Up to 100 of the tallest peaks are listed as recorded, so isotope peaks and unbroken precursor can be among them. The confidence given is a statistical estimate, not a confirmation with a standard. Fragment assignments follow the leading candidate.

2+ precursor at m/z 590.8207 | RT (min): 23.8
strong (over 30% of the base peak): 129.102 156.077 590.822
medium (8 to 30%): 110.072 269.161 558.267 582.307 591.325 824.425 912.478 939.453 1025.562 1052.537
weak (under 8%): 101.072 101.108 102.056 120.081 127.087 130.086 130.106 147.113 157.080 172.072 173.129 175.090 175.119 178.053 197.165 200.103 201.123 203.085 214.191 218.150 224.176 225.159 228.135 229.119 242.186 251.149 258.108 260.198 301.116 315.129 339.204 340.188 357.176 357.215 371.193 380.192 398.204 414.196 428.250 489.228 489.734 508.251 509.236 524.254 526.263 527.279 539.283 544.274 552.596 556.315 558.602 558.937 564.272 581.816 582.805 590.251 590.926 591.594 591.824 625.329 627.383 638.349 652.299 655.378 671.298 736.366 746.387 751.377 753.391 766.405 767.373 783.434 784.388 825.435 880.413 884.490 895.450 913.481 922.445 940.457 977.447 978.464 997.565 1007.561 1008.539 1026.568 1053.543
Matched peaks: p++ (590.822), y1 (156.077), immonium H (110.072), y8 (939.453), p++ 13C (591.325), b9 (1025.562), y2 (269.161), y9 (1052.537), b8 (912.478), p-NH3++ (582.307), y7 (824.425), p++ 13C2 (591.824), y5 (625.329), b3 (357.215), b2 (242.186), y3 (398.204), a1 (101.108), b9 13C (1026.568), b6 (655.378), y4 (526.263), y8 13C (940.457), y4-NH3 (509.236), y6 (753.391), b2-H2O (224.176), b7 (783.434), y9 13C (1053.543), p-H2O++ (581.816), immonium E (102.056), int(DAQV) (414.196), int(DAQ) (315.129), immonium Q (101.072), y6-NH3 (736.366), a9 (997.565), b5 (556.315), b8-NH3 (895.450), y4-H2O (508.251), int(QE) (258.108), y2-H2O (251.149), b8 13C (913.481), b2-NH3 (225.159), int(LD-CO) (201.123), b9-NH3 (1008.539), y3-H2O (380.192), b5-NH3 (539.283), a2 (214.191), int(VQE) (357.176), p-NH3++ 13C (582.805), b3-NH3 (340.188), b9-H2O (1007.561), y1 13C (157.080), y7 13C (825.435), b6-NH3 (638.349), int(QV) (228.135), b3-H2O (339.204), int(QEL) (371.193), a6 (627.383), int(AQ) (200.103), b4 (428.250), b7-NH3 (766.405), int(LD) (229.119), a8 (884.490)
Proposed peptides: {"KLDAQVQELH": "confident, 99%"}
Formula: C51H85N15O17
Monoisotopic mass: 1179.6248 Da
Precursor mass error: +1.7 ppm
Matched intensity: 71%
Source protein: Myosin-10 (MYH10, P35580)
Position in protein: 1256-1265
Residues the ladder does not order: none

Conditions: Sample species: Homo sapiens. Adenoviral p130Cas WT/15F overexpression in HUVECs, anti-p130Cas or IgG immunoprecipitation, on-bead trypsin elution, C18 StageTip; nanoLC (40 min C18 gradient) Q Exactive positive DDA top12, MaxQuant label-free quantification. Sample details: strain: HUVEC; material: endothelial cell lysate immunoprecipitate; method: nanoLC-MS/MS Q Exactive, label-free DDA. Acquired with HCD fragmentation.